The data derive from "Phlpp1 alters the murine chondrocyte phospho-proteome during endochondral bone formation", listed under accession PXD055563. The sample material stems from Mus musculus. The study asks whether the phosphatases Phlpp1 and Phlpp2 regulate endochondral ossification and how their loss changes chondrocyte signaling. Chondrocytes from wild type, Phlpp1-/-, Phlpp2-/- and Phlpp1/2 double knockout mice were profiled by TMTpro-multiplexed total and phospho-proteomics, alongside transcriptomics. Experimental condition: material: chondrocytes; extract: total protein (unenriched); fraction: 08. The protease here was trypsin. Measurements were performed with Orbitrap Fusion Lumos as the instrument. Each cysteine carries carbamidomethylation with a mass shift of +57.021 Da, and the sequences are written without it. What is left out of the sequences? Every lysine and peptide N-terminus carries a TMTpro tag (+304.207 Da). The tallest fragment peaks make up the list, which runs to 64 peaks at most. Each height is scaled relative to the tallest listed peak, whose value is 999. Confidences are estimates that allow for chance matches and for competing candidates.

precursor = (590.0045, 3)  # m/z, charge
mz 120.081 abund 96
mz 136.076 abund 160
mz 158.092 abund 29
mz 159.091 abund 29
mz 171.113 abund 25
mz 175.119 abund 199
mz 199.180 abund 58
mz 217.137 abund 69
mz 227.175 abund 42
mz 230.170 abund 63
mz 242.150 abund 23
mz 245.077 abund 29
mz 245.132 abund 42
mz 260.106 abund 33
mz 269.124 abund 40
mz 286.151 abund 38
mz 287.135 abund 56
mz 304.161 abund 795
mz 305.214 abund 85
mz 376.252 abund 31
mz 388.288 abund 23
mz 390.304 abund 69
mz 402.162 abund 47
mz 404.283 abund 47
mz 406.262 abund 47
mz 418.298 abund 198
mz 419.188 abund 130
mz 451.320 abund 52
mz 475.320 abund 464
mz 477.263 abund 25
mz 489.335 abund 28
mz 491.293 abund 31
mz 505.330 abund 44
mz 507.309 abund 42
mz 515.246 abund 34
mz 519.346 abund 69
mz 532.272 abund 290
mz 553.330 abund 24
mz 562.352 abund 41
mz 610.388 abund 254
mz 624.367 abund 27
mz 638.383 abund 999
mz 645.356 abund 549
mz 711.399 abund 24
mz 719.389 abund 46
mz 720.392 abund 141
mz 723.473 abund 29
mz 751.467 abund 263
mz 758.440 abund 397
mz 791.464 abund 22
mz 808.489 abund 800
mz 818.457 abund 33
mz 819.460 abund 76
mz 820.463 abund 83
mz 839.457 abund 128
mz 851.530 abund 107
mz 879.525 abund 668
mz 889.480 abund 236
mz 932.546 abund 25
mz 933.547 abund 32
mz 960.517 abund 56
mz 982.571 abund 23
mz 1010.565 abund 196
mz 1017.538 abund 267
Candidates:
* IGYLGAMLLLDER (confidence 0.99)
Modified residues: only the fixed ones | Precursor mass error: -0.5 ppm | Cleavages seen: 12 of 12 | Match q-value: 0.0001 | Protein match: AP-1 complex subunit gamma-1 (Ap1g1, P22892) | Position in protein: 84-96 | Organism: Mus musculus | Precursor neutral mass: 1766.992 Da | Order taken from the database: none
Peak identities:
136.076,imm. Y
158.092,y(1)-NH3
171.113,int. LG
175.119,y(1)
199.180,int. LL-CO
217.137,int. ML-CO
227.175,int. LL
242.150,int. LGA
245.077,int. DE
245.132,int. ML
260.106,int. GAM
286.151,y(2)-H2O
287.135,y(2)-NH3
304.161,y(2)
305.214,cleaved tag
390.304,a(1)
402.162,y(3)-NH3
418.298,b(1)
419.188,y(3)
475.320,b(2)
515.246,y(4)-NH3
532.272,y(4)
610.388,a(3)
638.383,b(3)
645.356,y(5)
723.473,a(4)
751.467,b(4)
758.440,y(6)
808.489,b(5)
851.530,a(6)
879.525,b(6)
889.480,y(7)
960.517,y(8)
982.571,a(7)
1010.565,b(7)
1017.538,y(9)